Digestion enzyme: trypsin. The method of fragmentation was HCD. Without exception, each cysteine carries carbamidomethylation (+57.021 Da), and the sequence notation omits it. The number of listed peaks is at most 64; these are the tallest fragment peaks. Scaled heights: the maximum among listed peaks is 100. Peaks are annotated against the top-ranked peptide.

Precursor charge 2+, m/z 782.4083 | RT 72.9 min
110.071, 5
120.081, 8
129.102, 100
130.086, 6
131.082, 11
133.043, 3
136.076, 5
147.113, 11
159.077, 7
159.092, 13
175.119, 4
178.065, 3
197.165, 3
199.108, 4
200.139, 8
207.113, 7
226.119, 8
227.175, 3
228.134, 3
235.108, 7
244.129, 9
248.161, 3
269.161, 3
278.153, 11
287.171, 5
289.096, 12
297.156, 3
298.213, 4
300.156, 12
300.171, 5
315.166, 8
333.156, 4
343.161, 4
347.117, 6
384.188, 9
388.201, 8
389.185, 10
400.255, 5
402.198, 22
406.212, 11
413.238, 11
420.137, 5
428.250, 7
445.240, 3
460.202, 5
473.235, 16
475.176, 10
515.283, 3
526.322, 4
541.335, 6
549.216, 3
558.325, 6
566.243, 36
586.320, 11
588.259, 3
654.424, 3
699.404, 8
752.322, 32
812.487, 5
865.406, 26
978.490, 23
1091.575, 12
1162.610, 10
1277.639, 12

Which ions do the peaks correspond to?
147.113 is y1 +K, 278.153 is y2 +M, 406.212 is y3 +Q, 566.243 is y4 +C, 752.322 is y5 +W, 865.406 is y6 +L, 978.490 is y7 +L, 1091.575 is y8 +L, 1162.610 is y9 +A, 1277.639 is y10 +D, 159.077 is b2 +SA, 287.171 is b3 +K, 402.198 is b4 +D, 473.235 is b5 +A, 586.320 is b6 +L, 699.404 is b7 +L, 812.487 is b8 +L, 129.102 is y1-H2O, 130.086 is y1-NH3, 388.201 is y3-H2O, 389.185 is y3-NH3, 549.216 is y4-NH3, 269.161 is b3-H2O, 384.188 is b4-H2O, 131.082 is a2, 445.240 is a5, 558.325 is a6, 200.139 is internal-AK, 227.175 is internal-LL, 244.129 is internal-KD, 289.096 is internal-CQ, 298.213 is internal-ALL, 300.156 is internal-DAL, 300.171 is internal-LW, 315.166 is internal-AKD, 347.117 is internal-WC, 413.238 is internal-DALL, 420.137 is internal-CQM, 428.250 is internal-KDAL, 460.202 is internal-LWC, 475.176 is internal-WCQ, 588.259 is internal-LWCQ, 133.043 is Imm-C(cam), 159.092 is Imm-W

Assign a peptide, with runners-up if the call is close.
1. SAKDALLLWCQMK 99%